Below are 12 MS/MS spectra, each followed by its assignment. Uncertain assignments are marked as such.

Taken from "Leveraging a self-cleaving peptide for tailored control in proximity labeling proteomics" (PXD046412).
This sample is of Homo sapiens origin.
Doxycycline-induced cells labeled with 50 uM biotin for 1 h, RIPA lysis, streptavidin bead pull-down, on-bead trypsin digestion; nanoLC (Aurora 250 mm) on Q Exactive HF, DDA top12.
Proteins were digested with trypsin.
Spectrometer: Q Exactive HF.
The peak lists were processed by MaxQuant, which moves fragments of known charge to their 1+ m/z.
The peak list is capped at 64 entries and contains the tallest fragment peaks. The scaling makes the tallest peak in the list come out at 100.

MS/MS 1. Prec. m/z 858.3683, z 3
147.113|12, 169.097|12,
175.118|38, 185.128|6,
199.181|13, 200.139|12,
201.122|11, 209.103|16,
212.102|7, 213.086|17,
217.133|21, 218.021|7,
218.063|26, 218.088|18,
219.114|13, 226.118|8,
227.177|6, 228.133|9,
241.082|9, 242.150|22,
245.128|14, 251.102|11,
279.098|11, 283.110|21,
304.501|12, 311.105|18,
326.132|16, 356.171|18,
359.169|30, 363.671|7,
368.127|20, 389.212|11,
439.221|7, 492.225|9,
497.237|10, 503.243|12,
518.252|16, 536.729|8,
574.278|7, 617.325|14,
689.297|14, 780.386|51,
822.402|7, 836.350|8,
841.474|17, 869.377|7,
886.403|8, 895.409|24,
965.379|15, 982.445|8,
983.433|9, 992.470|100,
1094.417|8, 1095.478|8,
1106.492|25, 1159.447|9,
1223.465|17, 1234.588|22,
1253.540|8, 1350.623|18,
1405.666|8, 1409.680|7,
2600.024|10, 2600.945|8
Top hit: AHFFADM[Oxidation]EEEPFNPDYVEVDR [99%]
Calculated mass: 2572.0853 Da
Species: Homo sapiens
Order not fixed by the main ion series: A1-H2, P11-F12, V19-D20
Fragment matches: 992.470 -> y8; 780.386 -> y6; 175.118 -> y1; 359.169 -> internal-PFN; 1106.492 -> y9; 895.409 -> y7; 217.133 -> internal-PF-CO; 1350.623 -> y11; 356.171 -> b3; 1223.465 -> b10; 213.086 -> internal-PD; 518.252 -> y4; 209.103 -> b2; 965.379 -> b8; 617.325 -> y5; 245.128 -> internal-PF; 689.297 -> b6; 219.114 -> internal-FA; 503.243 -> b4; 251.102 -> internal-DY-CO; 389.212 -> y3; 279.098 -> internal-DY; 836.350 -> b7; 1094.417 -> b9; 869.377 -> y14++; 574.278 -> b5; 212.102 -> internal-NP

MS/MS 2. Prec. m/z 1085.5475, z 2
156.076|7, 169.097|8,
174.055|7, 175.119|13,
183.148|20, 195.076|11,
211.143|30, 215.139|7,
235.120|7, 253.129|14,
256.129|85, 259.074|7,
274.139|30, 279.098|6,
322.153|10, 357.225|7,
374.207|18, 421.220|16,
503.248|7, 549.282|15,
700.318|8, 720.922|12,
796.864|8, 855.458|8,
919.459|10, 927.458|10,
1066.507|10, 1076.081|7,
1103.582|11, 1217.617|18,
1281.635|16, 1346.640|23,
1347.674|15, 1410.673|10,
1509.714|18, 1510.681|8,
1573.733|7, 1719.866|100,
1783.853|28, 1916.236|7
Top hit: SSVLPLYENTFQELQVM[Oxidation]R [99%]
Calculated mass: 2169.0776 Da
Species: Homo sapiens
Order not fixed by the main ion series: S1-V3, P5-L6, N9-F11, Q12-L14
Fragment matches: 1719.866 -> y14-CH4SO; 256.129 -> b3-H2O; 274.139 -> b3; 1783.853 -> y14; 1217.617 -> y10-CH4SO; 374.207 -> internal-PLY; 421.220 -> y3; 1281.635 -> y10; 549.282 -> y4; 175.119 -> y1; 1103.582 -> y9-CH4SO; 919.459 -> y7; 1410.673 -> y11; 322.153 -> y2; 503.248 -> internal-PLYE; 1573.733 -> y12; 357.225 -> y3-CH4SO

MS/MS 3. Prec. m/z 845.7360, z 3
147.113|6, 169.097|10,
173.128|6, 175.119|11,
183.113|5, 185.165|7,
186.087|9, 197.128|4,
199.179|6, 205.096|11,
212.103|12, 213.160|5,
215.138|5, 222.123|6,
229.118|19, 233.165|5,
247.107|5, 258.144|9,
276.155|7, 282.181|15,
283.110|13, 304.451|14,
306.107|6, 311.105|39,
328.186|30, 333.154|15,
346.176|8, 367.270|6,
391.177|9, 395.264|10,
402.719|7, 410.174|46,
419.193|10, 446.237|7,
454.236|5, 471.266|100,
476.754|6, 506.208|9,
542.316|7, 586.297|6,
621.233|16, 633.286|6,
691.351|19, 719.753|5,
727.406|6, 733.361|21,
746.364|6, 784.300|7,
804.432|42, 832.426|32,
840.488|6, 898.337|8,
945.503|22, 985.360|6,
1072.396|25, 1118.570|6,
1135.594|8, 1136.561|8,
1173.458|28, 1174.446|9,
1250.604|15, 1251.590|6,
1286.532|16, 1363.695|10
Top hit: M[Oxidation]YVPALIFGQLLTSSNYDDDEK [99%]
Calculated mass: 2534.1887 Da
Species: Homo sapiens
Order not fixed by the main ion series: M1-Y2, P4-L6, F8-Q10
Fragment matches: 410.174 -> b3; 804.432 -> b7; 311.105 -> b2; 1173.458 -> y10; 1072.396 -> y9; 691.351 -> b6; 1286.532 -> y11; 621.233 -> y5; 333.154 -> internal-FGQ; 282.181 -> internal-PAL; 283.110 -> a2; 395.264 -> internal-PALI; 391.177 -> y3; 506.208 -> y4; 258.144 -> y2-H2O; 346.176 -> b3-CH4SO; 1136.561 -> b10; 898.337 -> y7; 784.300 -> y6; 446.237 -> internal-IFGQ; 276.155 -> y2; 985.360 -> y8; 1118.570 -> b10-H2O; 147.113 -> y1; 247.107 -> b2-CH4SO

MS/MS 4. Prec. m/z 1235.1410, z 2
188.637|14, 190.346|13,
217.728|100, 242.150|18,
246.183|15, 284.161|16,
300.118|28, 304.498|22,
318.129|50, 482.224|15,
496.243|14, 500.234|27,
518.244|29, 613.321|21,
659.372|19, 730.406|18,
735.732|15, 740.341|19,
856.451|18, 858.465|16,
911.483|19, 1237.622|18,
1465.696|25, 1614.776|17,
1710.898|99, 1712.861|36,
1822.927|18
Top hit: TTDLSIQPPSTDLELQAGQLDVK [90%]
Calculated mass: 2468.2646 Da
Species: Homo sapiens
Order not fixed by the main ion series: T1-D3, L4-S5, I6-Q7, P9-L15, G18-D21, V22-K23
Fragment matches: 1710.898 -> y16; 318.129 -> b3; 518.244 -> b5; 300.118 -> b3-H2O; 500.234 -> b5-H2O; 613.321 -> b6-H2O; 659.372 -> y6; 856.451 -> b8; 242.150 -> internal-IQ; 730.406 -> y7; 858.465 -> y8; 246.183 -> y2

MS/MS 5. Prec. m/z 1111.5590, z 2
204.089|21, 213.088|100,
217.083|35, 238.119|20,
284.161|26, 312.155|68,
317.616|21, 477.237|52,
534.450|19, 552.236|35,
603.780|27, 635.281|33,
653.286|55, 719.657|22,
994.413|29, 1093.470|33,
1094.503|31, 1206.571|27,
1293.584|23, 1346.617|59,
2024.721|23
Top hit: [Gln->pyro-Glu]-QTVEFLLTKNANANAFNESK [60%]; else another sequence or form [40%]
Fragment matches: 213.088 -> b2; 312.155 -> b3; 477.237 -> y4; 284.161 -> a3

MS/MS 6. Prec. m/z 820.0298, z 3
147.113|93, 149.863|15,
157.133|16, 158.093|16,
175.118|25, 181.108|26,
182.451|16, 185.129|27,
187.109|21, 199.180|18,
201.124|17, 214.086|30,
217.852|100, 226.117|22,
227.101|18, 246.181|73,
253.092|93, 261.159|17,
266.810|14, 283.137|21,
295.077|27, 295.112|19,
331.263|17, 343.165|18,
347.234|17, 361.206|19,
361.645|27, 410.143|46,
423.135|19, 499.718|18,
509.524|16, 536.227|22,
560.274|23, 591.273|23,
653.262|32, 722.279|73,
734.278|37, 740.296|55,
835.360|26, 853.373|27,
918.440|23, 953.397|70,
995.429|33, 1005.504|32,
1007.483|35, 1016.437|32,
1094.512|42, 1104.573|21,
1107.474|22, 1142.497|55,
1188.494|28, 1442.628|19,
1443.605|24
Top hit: HDGTGGQSIYGDKFEDENFDVK [99%]
Calculated mass: 2457.0721 Da
Species: Homo sapiens
Order not fixed by the main ion series: H1-D2, G3-Q7, G11-D12, E15-F19
Fragment matches: 147.113 -> y1; 253.092 -> b2; 246.181 -> y2; 722.279 -> b8-H2O; 1142.497 -> y9; 740.296 -> b8; 1094.512 -> y20-H2O++; 995.429 -> y8; 653.262 -> b7; 1016.437 -> b10; 1188.494 -> b12; 361.645 -> b8-H2O++; 853.373 -> b9; 835.360 -> b9-H2O; 181.108 -> y3++; 361.206 -> y3; 1442.628 -> y12; 499.718 -> b10-H2O++; 201.124 -> internal-SI

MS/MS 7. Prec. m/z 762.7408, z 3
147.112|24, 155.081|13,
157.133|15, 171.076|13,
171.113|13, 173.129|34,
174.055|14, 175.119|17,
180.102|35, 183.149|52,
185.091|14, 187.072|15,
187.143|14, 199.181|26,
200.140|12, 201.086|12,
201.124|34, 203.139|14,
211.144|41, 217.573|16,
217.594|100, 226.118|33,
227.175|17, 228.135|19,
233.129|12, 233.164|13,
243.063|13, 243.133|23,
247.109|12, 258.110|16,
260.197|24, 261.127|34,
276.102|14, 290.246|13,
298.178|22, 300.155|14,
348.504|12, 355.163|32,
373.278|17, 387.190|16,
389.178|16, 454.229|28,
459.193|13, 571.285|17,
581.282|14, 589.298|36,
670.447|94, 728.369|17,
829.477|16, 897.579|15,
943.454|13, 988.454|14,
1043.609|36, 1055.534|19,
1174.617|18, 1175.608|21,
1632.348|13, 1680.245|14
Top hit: LM[Oxidation]QSLPQEVM[Oxidation]EANLPSILLK [90%]
Calculated mass: 2285.2011 Da
Species: Homo sapiens
Order not fixed by the main ion series: L1-M2, S4-L5, P6-E8, V9-A12, N13-L14, P15-I17
Fragment matches: 670.447 -> y6; 589.298 -> b5; 261.127 -> b2; 355.163 -> internal-PQE; 454.229 -> internal-PQEV; 147.112 -> y1; 260.197 -> y2; 298.178 -> internal-SLP; 373.278 -> y3; 571.285 -> b5-H2O; 389.178 -> b3; 897.579 -> y8; 187.143 -> y3++; 943.454 -> b8; 459.193 -> b4-NH3; 233.129 -> a2

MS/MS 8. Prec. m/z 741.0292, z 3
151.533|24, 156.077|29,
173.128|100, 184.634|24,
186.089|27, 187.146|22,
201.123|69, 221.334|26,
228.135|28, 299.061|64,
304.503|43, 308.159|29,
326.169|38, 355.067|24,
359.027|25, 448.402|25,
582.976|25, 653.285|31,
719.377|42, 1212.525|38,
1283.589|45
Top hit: SLMYWMTVQYDNMGRVVK [60%]; else another sequence or form [40%]
Fragment matches: 173.128 -> y3++; 201.123 -> b2

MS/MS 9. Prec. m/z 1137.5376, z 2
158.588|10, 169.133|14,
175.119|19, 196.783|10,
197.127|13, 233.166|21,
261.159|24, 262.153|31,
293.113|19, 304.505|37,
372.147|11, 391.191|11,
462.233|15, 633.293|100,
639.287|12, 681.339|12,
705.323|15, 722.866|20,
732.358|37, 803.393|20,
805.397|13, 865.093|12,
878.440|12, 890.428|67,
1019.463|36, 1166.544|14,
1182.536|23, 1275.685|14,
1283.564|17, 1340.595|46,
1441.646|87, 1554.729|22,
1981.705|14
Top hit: ETSPQVKGEEMPAGKDQEASR [90%]
Calculated mass: 2273.0594 Da
Species: Homo sapiens
Order not fixed by the main ion series: E1-A13, D16-Q17, E18-A19
Fragment matches: 1441.646 -> b14; 890.428 -> y8; 262.153 -> y2; 175.119 -> y1; 705.323 -> y6; 462.233 -> y4

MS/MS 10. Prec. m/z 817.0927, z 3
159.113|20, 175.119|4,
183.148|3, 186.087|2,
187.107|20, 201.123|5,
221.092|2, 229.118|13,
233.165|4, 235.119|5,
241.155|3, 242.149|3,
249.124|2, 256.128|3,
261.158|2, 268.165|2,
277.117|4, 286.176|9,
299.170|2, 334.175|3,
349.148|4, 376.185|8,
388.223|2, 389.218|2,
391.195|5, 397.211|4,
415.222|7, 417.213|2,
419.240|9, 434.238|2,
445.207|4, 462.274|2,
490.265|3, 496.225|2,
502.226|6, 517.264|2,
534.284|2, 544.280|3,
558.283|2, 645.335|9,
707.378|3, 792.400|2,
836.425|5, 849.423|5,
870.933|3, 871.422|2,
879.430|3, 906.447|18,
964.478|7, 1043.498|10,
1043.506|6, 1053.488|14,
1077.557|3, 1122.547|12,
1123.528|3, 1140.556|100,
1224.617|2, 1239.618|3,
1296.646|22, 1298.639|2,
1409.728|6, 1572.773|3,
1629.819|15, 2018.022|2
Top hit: SLIGSPGRTFPPVPHLDVM[Oxidation]ADAR [50%]; else SLIGSPGRTFPPVHPLDVM[Oxidation]ADAR [25%]; else another sequence or form [25%]
These differ by one swap of neighbours.
Fragment matches, taking the likeliest candidate: 1140.556 -> y10; 906.447 -> y8; 1122.547 -> y10-H2O; 1043.498 -> y9; 201.123 -> b2; 445.207 -> y8-NH3++; 175.119 -> y1; 1123.528 -> y10-NH3; 1239.618 -> y11; 2018.022 -> b19

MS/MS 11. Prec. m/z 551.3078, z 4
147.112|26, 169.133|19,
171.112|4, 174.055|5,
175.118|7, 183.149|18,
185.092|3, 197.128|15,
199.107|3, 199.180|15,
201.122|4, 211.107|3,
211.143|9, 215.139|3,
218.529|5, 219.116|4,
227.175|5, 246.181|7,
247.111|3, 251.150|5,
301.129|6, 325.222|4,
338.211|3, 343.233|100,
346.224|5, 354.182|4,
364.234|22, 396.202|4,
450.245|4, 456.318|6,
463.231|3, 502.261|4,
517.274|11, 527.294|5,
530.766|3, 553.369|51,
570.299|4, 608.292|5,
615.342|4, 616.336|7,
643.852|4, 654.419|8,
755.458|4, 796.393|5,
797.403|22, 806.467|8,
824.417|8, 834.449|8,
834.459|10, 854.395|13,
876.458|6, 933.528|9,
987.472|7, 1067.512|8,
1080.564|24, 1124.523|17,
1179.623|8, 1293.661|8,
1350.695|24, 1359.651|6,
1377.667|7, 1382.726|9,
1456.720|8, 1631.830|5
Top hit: LLHYLGHVM[Oxidation]VNGPTTPIPVK [99%]
Calculated mass: 2201.2031 Da
Species: Homo sapiens
Order not fixed by the main ion series: L5-H7, N11-G12
Fragment matches: 343.233 -> y3; 553.369 -> y5; 147.112 -> y1; 1080.564 -> b9; 1350.695 -> b12; 364.234 -> b3; 169.133 -> internal-PV-CO; 183.149 -> internal-PI-CO; 199.180 -> a2; 197.128 -> internal-PV; 834.459 -> b7; 933.528 -> b8; 211.143 -> internal-PI; 654.419 -> y6; 1179.623 -> b10; 806.467 -> a7; 246.181 -> y2; 301.129 -> internal-HY; 456.318 -> y4; 251.150 -> internal-LH; 227.175 -> b2; 346.224 -> b3-H2O; 1631.830 -> b15-H2O; 527.294 -> b4; 171.112 -> internal-LG; 325.222 -> y3-H2O; 755.458 -> y7; 219.116 -> internal-VM[Oxidation]-CO; 199.107 -> internal-PT; 247.111 -> internal-VM[Oxidation]

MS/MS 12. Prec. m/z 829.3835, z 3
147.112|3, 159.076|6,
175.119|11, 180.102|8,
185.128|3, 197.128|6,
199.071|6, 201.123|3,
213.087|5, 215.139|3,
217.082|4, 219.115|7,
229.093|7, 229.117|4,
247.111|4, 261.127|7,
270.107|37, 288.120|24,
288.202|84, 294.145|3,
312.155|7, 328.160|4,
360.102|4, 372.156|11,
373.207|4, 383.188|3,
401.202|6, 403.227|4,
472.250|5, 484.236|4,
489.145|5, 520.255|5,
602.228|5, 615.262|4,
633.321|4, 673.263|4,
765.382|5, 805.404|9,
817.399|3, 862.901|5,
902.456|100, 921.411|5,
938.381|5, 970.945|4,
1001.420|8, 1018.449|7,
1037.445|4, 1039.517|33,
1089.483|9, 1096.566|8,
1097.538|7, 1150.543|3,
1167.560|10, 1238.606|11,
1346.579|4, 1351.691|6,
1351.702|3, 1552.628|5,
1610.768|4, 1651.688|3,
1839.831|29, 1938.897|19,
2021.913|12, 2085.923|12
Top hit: ASEIM[Oxidation]VDDEELAQHPATTEDIR [99%]
Calculated mass: 2485.1279 Da
Species: Homo sapiens
Order not fixed by the main ion series: A1-S2, D8-E10, A16-T17, T18-E19
Fragment matches: 902.456 -> y8; 288.202 -> y2; 270.107 -> b3-H2O; 1039.517 -> y9; 1839.831 -> y16; 288.120 -> b3; 1938.897 -> y17; 2085.923 -> y18; 1238.606 -> y11; 175.119 -> y1; 1167.560 -> y10; 805.404 -> y7; 261.127 -> internal-IM[Oxidation]; 219.115 -> internal-M[Oxidation]V-CO; 159.076 -> b2; 199.071 -> internal-SE-H2O; 401.202 -> b4; 489.145 -> internal-DDEE; 520.255 -> y9++; 862.901 -> y15++; 615.262 -> internal-PATTED; 217.082 -> internal-SE; 373.207 -> a4; 247.111 -> internal-M[Oxidation]V; 633.321 -> y5; 484.236 -> b5-CH4SO; 360.102 -> internal-DDE; 403.227 -> y3; 229.117 -> internal-DI; 383.188 -> b4-H2O; 1150.543 -> y10-NH3; 201.123 -> internal-DI-CO; 1351.702 -> y12; 185.128 -> internal-LA